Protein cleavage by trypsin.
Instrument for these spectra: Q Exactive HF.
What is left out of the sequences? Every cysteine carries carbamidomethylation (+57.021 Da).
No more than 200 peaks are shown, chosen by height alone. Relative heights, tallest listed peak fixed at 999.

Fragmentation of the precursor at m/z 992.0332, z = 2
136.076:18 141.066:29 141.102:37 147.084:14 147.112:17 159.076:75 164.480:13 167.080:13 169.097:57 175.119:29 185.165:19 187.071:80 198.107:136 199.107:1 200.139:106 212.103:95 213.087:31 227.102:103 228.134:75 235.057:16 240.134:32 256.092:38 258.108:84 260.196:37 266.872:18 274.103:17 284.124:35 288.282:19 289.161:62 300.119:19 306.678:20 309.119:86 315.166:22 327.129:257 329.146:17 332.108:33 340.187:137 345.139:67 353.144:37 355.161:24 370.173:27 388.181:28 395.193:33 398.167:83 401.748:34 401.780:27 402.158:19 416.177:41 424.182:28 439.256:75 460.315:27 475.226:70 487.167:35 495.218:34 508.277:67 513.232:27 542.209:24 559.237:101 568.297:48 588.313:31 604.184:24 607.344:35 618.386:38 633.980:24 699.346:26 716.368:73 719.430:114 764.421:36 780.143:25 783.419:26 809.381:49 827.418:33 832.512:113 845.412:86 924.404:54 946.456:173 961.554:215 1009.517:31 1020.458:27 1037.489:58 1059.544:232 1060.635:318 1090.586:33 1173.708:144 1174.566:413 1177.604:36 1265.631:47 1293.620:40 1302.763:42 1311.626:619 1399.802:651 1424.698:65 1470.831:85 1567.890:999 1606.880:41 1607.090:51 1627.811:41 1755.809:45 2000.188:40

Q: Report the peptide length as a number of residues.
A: 20 residues.

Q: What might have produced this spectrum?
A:
1. ADASAPAPEIVELTSASILK (confidence 99%)

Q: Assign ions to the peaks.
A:
internal AP-CO: 141.102
y_1: 147.112
a_2: 159.076
internal AP: 169.097
b_2: 187.071
internal PE-CO: 199.107
internal PE: 227.102
internal APA: 240.134
internal DAS-H2O: 256.092
b_3: 258.108
y_2: 260.196
internal DAS: 274.103
b_4-H2O: 327.129
internal PEI: 340.187
b_4: 345.139
a_5: 388.181
internal PAPE: 395.193
b_5-H2O: 398.167
b_5: 416.177
internal PEIV: 439.256
y_4: 460.315
b_6-H2O: 495.218
internal PAPEI: 508.277
b_6: 513.232
internal PEIVE: 568.297
internal PAPEIV: 607.344
y_6: 618.386
y_7: 719.430
y_8: 832.512
y_9: 961.554
y_11: 1173.708
y_13: 1399.802
y_14: 1470.831
y_15: 1567.890

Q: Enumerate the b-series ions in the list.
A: b2, b3, b4, b5 and b6.